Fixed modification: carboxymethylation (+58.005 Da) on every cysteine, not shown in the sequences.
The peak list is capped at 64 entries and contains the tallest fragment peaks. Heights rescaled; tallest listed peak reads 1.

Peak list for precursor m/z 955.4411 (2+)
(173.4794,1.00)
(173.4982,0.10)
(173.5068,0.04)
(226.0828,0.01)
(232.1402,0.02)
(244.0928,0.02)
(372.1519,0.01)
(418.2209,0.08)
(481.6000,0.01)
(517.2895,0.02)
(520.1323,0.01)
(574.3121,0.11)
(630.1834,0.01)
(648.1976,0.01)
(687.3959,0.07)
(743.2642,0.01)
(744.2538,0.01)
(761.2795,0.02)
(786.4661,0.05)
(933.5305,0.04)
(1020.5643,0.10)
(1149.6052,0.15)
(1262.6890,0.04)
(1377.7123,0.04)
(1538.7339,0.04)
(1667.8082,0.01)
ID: GANECDIESFVLGVWGR
Assignment confidence: 99%
Modifications: only the fixed ones
Calculated mass: 1908.8676 Da
Bond coverage: 12 of 16
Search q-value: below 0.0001
Neutral mass: 1908.868 Da
Peak annotations:
(173.4794,1.00) ?
(173.4982,0.10) ?
(173.5068,0.04) ?
(226.0828,0.01) b3-NH3
(232.1402,0.02) y2
(244.0928,0.02) int NE
(372.1519,0.01) b4
(418.2209,0.08) y3
(481.6000,0.01) ?
(517.2895,0.02) y4
(520.1323,0.01) int NECD
(574.3121,0.11) y5
(630.1834,0.01) b6-H2O
(648.1976,0.01) b6
(687.3959,0.07) y6
(743.2642,0.01) b7-H2O
(744.2538,0.01) b7-NH3
(761.2795,0.02) b7
(786.4661,0.05) y7
(933.5305,0.04) y8
(1020.5643,0.10) y9
(1149.6052,0.15) y10
(1262.6890,0.04) y11
(1377.7123,0.04) y12
(1538.7339,0.04) y13
(1667.8082,0.01) ?

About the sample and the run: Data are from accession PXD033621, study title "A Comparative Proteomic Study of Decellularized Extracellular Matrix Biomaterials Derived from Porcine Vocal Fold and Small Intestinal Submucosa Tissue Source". This one is from Sus scrofa. Sample conditions: material: vocal fold; treatment: decellularized. Digestion protease: trypsin. Instrument of acquisition: Orbitrap Fusion.